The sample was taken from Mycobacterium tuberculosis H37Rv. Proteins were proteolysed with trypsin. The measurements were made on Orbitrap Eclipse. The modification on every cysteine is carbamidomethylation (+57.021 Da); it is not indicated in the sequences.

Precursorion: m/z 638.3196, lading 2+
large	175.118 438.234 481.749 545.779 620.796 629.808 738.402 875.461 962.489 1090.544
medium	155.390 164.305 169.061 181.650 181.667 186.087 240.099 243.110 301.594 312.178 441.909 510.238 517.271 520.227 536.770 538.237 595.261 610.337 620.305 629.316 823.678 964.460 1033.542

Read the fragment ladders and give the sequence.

The precursor ion (m/z 638.3196, charge 2+) has a neutral mass of 1274.625 Da.

y ions read from the C-terminal end; the starting point is water plus a proton (19.018):
y1 175.118: +156.100 = R
y2 312.178: +137.060 = H
y ion 610.337: +298.159 = an unresolved gap
y ion 738.402: +128.065 = a gap that fits Q, or A + G (order open)
y ion 875.461: +137.059 = H
y ion 962.489: +87.028 = S
y ion 1033.542: +71.053 = A
y ion 1090.544: +57.002 = G
Subtract the last y ion from the whole peptide (MH+): 185.09 = a gap that fits A + N, or G + Q (order open)

With a proton (1.007) as the starting point, the b ladder from the N-terminus reads:
b2 186.087: +185.080 = a gap that fits A + N, or G + Q (order open)
b3 243.110: +57.023 = G
b ion 538.237: +295.127 = an unresolved gap
b ion 595.261: +57.024 = G
b ion 964.460: +369.199 = an unresolved gap
From the end of the b ladder to the whole peptide (MH+, less water): 293.16 = a gap that fits H + R (order open)

b 595.261 plus y 610.337 differs from the neutral mass plus two protons by 71.04 = A

Reading, N- to C-terminus: [gap 185.080]GASHGA[gap 298.159]HR (unresolved stretches are given as masses).

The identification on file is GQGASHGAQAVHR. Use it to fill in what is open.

GQ accounts for the 185.080 gap (calc. 185.080).
QAV accounts for the 298.159 gap (calc. 298.164).
Its calculated mass is 1274.623 Da, and the precursor gives 1274.625.

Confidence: 99%
What each peak is: y7 (738.402) | y8^2 (438.234) | y11^2 (545.779) | prec-17^2 (629.808) | y11 (1090.544) | y9 (962.489) | y8 (875.461) | y9^2 (481.749) | y1 (175.118) | b6 (538.237) | y2 (312.178) | b3 (243.110) | prec-18^2 (629.316) | y5 (610.337) | y10^2 (517.271) | b7 (595.261) | b11 (964.460) | y10 (1033.542) | b2 (186.087) | b6-18 (520.227) | a6 (510.238) | y11-18^2 (536.770) | b2-17 (169.061)